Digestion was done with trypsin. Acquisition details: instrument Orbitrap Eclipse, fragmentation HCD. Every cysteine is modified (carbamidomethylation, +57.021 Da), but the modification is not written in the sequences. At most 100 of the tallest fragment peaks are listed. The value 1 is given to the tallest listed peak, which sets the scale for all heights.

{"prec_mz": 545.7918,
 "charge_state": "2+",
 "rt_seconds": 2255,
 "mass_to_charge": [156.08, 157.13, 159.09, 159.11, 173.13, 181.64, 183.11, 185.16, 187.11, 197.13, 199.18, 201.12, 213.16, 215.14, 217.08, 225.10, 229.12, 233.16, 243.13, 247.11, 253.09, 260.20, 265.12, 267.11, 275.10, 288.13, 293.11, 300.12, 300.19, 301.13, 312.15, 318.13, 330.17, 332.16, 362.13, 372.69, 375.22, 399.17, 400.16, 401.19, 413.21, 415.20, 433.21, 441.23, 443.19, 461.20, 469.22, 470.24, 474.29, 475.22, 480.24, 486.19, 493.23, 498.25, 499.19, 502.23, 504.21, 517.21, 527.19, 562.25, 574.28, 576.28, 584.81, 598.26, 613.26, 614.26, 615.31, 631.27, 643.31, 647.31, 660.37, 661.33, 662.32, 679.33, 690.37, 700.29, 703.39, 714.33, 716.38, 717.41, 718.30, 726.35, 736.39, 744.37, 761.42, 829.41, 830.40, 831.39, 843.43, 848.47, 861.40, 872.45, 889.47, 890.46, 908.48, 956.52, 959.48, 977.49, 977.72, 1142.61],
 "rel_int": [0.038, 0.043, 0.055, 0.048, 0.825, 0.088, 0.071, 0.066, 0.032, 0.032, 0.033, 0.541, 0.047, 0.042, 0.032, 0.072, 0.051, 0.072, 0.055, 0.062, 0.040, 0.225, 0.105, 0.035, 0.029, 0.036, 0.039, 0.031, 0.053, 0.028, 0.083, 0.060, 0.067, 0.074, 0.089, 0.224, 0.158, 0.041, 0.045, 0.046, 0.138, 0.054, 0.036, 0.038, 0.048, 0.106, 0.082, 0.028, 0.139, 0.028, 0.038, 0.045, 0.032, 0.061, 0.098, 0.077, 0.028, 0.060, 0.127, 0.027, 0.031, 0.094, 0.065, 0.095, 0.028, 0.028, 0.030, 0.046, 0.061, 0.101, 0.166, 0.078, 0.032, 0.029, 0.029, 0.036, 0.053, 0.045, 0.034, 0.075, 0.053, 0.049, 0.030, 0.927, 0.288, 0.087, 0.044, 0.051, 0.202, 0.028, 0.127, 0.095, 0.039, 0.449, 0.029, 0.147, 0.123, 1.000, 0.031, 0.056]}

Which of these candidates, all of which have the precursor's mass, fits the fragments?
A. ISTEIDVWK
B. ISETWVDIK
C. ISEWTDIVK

B, sequence ISETWVDIK.

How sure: high, 99%
Identified fragments:
m/z 977.49: y8
m/z 173.13: a2
m/z 201.12: b2
m/z 890.46: y7
m/z 761.42: y6
m/z 260.20: y2
m/z 660.37: y5
m/z 375.22: y3
m/z 474.29: y4
m/z 959.48: y8-H2O
m/z 872.45: y7-H2O
m/z 312.15: b3-H2O
m/z 502.23: int(TWVD)
m/z 183.11: b2-H2O
m/z 330.17: b3
m/z 318.13: int(SET)
m/z 159.09: immonium W
m/z 229.12: int(DI)
m/z 831.39: b7
m/z 480.24: y8-H2O++
m/z 288.13: int(TW)
m/z 300.12: int(SET-H2O)
m/z 504.21: int(SETW)
Another precursor seems to contribute: SIEYSVIVPAYHEK (3+, m/z 545.62): y3 413.21, b4 493.23, y4 576.28, y5 647.31, b6 679.33, y6 744.37, y7 843.43, y8 956.52, y10 1142.61